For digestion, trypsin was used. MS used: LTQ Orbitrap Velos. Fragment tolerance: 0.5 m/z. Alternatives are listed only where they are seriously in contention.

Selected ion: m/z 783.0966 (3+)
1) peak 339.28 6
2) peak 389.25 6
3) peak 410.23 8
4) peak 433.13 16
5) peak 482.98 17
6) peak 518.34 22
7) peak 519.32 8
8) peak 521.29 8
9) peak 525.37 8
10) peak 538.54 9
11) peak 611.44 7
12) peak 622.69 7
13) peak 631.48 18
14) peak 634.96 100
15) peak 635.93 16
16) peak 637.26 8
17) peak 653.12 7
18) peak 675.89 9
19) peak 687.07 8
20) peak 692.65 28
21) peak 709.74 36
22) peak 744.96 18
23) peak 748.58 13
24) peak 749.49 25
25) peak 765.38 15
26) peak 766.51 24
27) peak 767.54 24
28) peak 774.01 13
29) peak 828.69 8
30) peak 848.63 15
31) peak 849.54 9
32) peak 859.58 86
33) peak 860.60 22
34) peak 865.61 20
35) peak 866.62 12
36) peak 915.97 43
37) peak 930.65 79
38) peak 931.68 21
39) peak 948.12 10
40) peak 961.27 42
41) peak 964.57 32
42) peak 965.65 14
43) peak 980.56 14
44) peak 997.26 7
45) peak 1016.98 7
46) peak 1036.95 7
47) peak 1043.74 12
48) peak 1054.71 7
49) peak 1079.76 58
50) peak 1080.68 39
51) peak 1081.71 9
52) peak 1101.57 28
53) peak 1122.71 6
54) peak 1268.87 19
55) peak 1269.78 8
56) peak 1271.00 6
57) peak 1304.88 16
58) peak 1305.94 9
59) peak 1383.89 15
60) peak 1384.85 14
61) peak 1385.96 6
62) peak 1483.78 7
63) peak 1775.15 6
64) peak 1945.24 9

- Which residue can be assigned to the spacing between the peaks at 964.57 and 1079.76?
  The distance between the peaks is 115.19, which fits the residue mass of aspartate (D), 115.03.

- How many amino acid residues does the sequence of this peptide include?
  21 residues in total.

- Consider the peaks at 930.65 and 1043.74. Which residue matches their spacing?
  The residue matching the gap of 113.09 is leucine or isoleucine (L/I), residue mass 113.08.

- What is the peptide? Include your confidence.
  QLNAPLEVVDPQIADIIELEK
Match confidence: 0.99
Lower-ranked matches: none in contention

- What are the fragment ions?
  * 339.28 = b3-NH3
* 389.25 = y3
* 410.23 = b4-NH3
* 482.98 = b9(2+)
* 518.34 = y4
* 519.32 = y4 M+1
* 631.48 = y5
* 634.96 = y11(2+)
* 653.12 = b12(2+)
* 692.65 = y12(2+)
* 709.74 = b13(2+)
* 744.96 = b14(2+)
* 748.58 = b7-H2O
* 749.49 = b7-NH3
* 766.51 = b7
* 848.63 = b8-NH3
* 849.54 = b8-NH3 M+1
* 859.58 = y7
* 860.60 = y7 M+1
* 865.61 = b8
* 866.62 = b8 M+1
* 915.97 = b17(2+)
* 930.65 = y8
* 931.68 = y8 M+1
* 961.27 = y17(2+)
* 964.57 = b9
* 965.65 = b9 M+1
* 1036.95 = b19(2+)
* 1043.74 = y9
* 1079.76 = b10
* 1080.68 = b10 M+1
* 1268.87 = y11
* 1269.78 = y11 M+1
* 1304.88 = b12
* 1305.94 = b12 M+1
* 1383.89 = y12
* 1384.85 = y12 M+1

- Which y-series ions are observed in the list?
  y3, y4, y5, y7, y8, y9, y11, y12 and y17.

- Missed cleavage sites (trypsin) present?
  Missed cleavages: none.

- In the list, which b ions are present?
  b7, b8, b9, b10, b12, b13, b14, b17 and b19.